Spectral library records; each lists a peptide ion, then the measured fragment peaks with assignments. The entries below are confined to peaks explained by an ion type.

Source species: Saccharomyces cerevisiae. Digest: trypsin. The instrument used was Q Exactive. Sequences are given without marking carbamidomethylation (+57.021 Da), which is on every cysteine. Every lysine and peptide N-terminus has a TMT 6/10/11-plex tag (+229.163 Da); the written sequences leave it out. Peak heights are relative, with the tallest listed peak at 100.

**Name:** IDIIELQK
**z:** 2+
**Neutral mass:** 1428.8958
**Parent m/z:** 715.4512
peak_mz;norm. int.;Annotation
230.171;100;cleaved tag
315.260;9;a1
343.255;9;b1
376.277;27;y1
430.288;9;a2
458.283;35;b2
471.248;2;int. DIIE
487.311;4;y2-NH3
504.336;9;y2
543.371;3;a3
571.367;15;b3
600.394;5;y3-NH3
617.420;10;y3
656.457;2;a4
684.452;11;b4
706.453;2;prec-H2O^2
746.463;9;y4
785.501;2;a5
813.495;18;b5
859.547;6;y5
926.579;5;b6
972.632;8;y6
1054.639;4;b7
1087.659;7;y7
//
Assignment confidence: 99%

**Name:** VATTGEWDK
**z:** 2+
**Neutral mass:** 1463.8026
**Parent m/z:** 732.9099
peak_mz;norm. int.;Annotation
159.092;2;imm(W)
230.171;100;cleaved tag
288.120;1;int. TGE
301.244;27;a1
329.239;31;b1
359.250;1;y1-NH3
372.282;4;a2
376.277;50;y1
400.277;21;b2
473.329;3;a3
483.315;2;b3-H2O
491.304;10;y2
501.325;11;b3
574.378;2;a4
584.361;3;b4-H2O
602.372;5;b4
641.383;2;b5-H2O
659.394;7;b5
677.383;15;y3
723.905;4;prec-H2O^2
760.442;7;a6
788.437;18;b6
806.424;4;y4
863.448;12;y5
946.525;3;a7
964.498;9;y6
974.515;4;b7
1047.531;1;y7-H2O
1065.544;10;y7
1071.530;1;b8-H2O
1089.544;18;b8
1118.570;2;y8-H2O
1136.581;19;y8
//
Assignment confidence: 99%

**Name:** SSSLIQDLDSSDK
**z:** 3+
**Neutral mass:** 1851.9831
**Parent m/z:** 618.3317
peak_mz;norm. int.;Annotation
201.124;12;int. SL
216.099;3;int. QD-CO
229.119;5;int. DL
230.171;100;cleaved tag
242.151;4;int. IQ
244.094;16;int. QD
317.203;6;b1
357.178;4;int. IQD
376.277;82;y1
404.235;6;b2
463.273;5;a3
473.257;6;b3-H2O
491.268;36;b3
491.304;16;y2
576.357;24;a4
578.336;15;y3
586.342;7;b4-H2O
604.352;87;b4
665.368;22;y4
717.437;29;b5
762.383;5;y5-H2O
780.396;27;y5
845.497;5;b6
893.481;3;y6
960.523;16;b7
1008.505;4;y7
1536.791;3;y12
//
Assignment confidence: 99%

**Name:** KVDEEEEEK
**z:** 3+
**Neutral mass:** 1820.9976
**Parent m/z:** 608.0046
peak_mz;norm. int.;Annotation
230.171;100;cleaved tag
294.218;16;b1^2
343.753;4;b2^2
376.277;31;y1
401.266;97;b3^2
465.788;21;b4^2
487.308;3;y2-H2O
505.319;24;y2
530.309;27;b5^2
559.433;4;a1
587.429;9;b1
594.831;25;b6^2
602.005;11;prec-H2O^3
616.352;3;y3-H2O
634.362;22;y3
659.352;18;b7^2
723.872;15;b8^2
745.394;6;y4-H2O
763.404;17;y4
801.526;13;b3
892.447;11;y5
930.569;5;b4
1003.474;6;y6-H2O
1021.490;21;y6
1031.614;3;a5
1059.614;7;b5
1136.517;14;y7
1160.659;3;a6
1188.653;9;b6
1235.585;12;y8
1317.699;6;b7
1418.738;3;a8
1446.736;6;b8
//
Assignment confidence: 99%

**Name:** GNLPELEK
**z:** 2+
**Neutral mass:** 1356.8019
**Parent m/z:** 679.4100
peak_mz;norm. int.;Annotation
199.108;3;int. PE-CO
227.103;8;int. PE
230.171;100;cleaved tag
259.198;5;a1
287.193;15;b1
340.187;5;int. LPE
373.240;19;a2
376.277;40;y1
401.236;70;b2
422.755;2;y5^2
469.232;4;int. PELE
486.325;59;a3
487.310;3;y2-H2O
505.320;16;y2
514.320;45;b3
611.376;3;b4
618.404;23;y3
670.405;5;prec-H2O^2
670.896;9;prec-NH3^2
712.421;7;a5
723.394;2;b5-NH3
740.415;23;b5
747.446;9;y4
825.504;5;a6
826.493;2;y5-H2O
844.500;79;y5
853.501;12;b6
957.584;9;y6
982.543;14;b7
1054.602;1;y7-NH3
1071.635;3;y7
//
Assignment confidence: 99%